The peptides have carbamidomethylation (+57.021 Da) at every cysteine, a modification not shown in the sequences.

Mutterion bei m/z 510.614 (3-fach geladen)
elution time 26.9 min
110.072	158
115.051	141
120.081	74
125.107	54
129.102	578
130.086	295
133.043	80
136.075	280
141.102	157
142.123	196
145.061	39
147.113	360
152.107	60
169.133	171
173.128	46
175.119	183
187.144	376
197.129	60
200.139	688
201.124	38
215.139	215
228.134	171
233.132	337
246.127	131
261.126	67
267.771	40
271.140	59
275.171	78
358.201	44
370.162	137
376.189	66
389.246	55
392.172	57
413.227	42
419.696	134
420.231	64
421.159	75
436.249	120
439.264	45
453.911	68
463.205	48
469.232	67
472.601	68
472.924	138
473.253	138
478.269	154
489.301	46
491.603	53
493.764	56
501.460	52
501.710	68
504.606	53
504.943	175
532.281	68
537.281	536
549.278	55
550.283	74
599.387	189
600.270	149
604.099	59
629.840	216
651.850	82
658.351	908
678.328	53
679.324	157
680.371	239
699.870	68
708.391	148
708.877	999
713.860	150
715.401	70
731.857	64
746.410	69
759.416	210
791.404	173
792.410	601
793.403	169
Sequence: LTK(+114.04)SDRPELTGAK [99%]
Elemental formula: C64H112N20O23; Monoisotopic mass: 1528.8209 Da; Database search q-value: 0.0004
Assignments:
  129.102 y1-H2O
  130.086 y1-NH3
  147.113 y1
  187.144 a2
  197.129 b2-H2O
  200.139 y2-H2O
  201.124 y2-NH3
  215.139 b2
  275.171 y3
  358.201 y7++
  436.249 y8++
  439.264 b3-H2O
  489.301 y5
  493.764 y9++
  504.606 p-H2O+++
  504.943 p-NH3+++
  537.281 y10++
  658.351 y11++
  699.870 y12-H2O++
  708.877 y12++
  715.401 y7

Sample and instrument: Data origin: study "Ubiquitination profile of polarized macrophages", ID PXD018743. The sample was sourced from Mus musculus. The study profiles protein ubiquitination in mouse macrophages polarized by different stimuli. Macrophages treated with PBS (control), LPS (pro-inflammatory) or IL-4 (alternative stimulation) were subjected to ubiquitin-remnant (K-ε-GG) peptide enrichment and label-free LC-MS/MS, one run per condition. Experimental condition: material: macrophages; treatment: interleukin-4; extract: K-ε-GG ubiquitin remnant peptide enrichment. The protein sample was treated with trypsin for digestion. The mass spectrometer used was Q Exactive, with HCD as the fragmentation method.